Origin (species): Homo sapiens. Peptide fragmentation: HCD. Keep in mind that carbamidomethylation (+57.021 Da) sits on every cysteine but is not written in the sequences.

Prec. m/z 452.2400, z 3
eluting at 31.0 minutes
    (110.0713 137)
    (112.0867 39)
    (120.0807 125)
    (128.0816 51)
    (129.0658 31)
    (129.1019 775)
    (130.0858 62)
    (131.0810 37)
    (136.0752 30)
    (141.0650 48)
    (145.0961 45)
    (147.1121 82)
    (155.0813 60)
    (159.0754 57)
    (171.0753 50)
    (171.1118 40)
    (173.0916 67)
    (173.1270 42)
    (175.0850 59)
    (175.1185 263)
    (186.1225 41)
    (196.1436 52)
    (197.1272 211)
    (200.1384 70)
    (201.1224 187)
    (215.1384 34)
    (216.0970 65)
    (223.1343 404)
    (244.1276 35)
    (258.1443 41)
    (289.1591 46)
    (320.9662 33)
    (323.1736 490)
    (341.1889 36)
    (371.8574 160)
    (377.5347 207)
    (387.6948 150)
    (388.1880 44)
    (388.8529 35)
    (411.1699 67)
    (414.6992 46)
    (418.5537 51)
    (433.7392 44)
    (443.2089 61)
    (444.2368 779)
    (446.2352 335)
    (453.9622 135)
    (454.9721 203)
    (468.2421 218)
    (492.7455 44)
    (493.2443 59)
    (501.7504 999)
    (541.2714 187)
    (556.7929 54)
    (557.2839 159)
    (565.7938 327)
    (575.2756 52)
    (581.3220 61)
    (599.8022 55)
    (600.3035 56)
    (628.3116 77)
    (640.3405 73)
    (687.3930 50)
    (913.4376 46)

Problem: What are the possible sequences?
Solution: [Gln->pyro-Glu]-QLKDLEAENRR
Certainty: 0.99

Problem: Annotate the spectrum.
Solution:
- 112.0867: imm R-NH3
- 175.1185: y1
- 197.1272: a2
- 223.1343: y3^2+
- 244.1276: int(KD)
- 323.1736: y5^2+
- 377.5347: y9^3+
- 387.6948: y6^2+
- 443.2089: int(LEAE)
- 444.2368: y7^2+
- 446.2352: p-H2O^3+
- 468.2421: b4
- 492.7455: y8-H2O^2+
- 501.7504: y8^2+
- 556.7929: y9-H2O^2+
- 565.7938: y9^2+
- 581.3220: b5
- 628.3116: y5-NH3